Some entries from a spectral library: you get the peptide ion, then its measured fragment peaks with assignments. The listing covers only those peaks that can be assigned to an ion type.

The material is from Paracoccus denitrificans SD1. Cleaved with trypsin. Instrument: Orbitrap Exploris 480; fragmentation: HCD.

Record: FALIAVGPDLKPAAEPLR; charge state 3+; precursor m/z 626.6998
175.119[7] [y1]
185.129[11] [AL internal]
191.118[32] [a2]
199.180[13] [LI-CO internal]
213.087[5] [PD internal]
219.113[64] [b2]
227.175[11] [LI internal]
242.186[5] [LK internal]
270.108[17] [GPD internal]
284.197[6] [IAV internal]
298.212[12] [ALI internal]
326.173[6] [PDL internal]
332.197[35] [b3]
369.177[5] [VGPD internal]
369.248[5] [ALIA internal]
377.216[7] [y7^2+]
383.193[14] [GPDL internal]
385.255[15] [y3]
454.267[8] [PDLK internal]
603.845[12] [y11^2+]
632.356[47] [y12^2+]
656.372[5] [y6]
681.890[30] [y13^2+]
717.408[72] [y14^2+]
753.424[100] [y7]
773.949[26] [y15^2+]
830.492[12] [y16^2+]
881.524[14] [y8]
994.607[8] [y9]
1206.674[6] [y11]
1263.701[12] [y12]
Confidence: 99%